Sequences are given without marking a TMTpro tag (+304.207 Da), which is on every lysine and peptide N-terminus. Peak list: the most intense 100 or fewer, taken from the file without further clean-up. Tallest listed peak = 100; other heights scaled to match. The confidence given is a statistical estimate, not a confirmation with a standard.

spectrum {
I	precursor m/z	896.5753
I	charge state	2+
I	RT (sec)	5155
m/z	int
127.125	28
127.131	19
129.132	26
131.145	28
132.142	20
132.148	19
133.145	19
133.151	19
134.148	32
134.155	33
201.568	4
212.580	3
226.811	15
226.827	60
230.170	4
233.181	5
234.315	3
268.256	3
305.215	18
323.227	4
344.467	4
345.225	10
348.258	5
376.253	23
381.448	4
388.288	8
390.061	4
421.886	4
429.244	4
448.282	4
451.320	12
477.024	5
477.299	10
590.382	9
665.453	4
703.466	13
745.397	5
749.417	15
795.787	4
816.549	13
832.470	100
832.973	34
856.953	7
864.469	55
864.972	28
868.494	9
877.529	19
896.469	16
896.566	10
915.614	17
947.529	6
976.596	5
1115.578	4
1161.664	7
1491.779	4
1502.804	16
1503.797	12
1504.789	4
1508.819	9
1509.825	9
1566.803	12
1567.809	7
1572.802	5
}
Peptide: ATILLVPDTLK
Confidence: 0.99
Runners-up: none found
Modifications: only the fixed ones
Molecular formula: C71[13C]14H148N14[15N]4O22
From protein: UDP-N-acetylmuramoyl-tripeptide--D-alanyl-D-alanine ligase (murF, Q6MIF5)
Residues: 82-92
Observed mass: 1791.136 Da
Labelled peaks: 127.125: reporter ion, 127.131: reporter ion, 129.132: reporter ion, 131.145: reporter ion, 132.142: reporter ion, 132.148: reporter ion, 133.145: reporter ion, 133.151: reporter ion, 134.148: reporter ion, 134.155: reporter ion, 305.215: cleaved tag, 348.258: a1, 376.253: b1, 451.320: y1, 477.299: b2, 590.382: b3, 665.453: y3, 703.466: b4, 816.549: b5, 877.529: y5, 915.614: b6, 976.596: y6

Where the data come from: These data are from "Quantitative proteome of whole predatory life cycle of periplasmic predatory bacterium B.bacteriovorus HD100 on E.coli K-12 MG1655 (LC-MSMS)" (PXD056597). The sample comes from Bdellovibrio bacteriovorus HD100. The proteins were cleaved with trypsin. The instrument in this experiment was Orbitrap Fusion Lumos.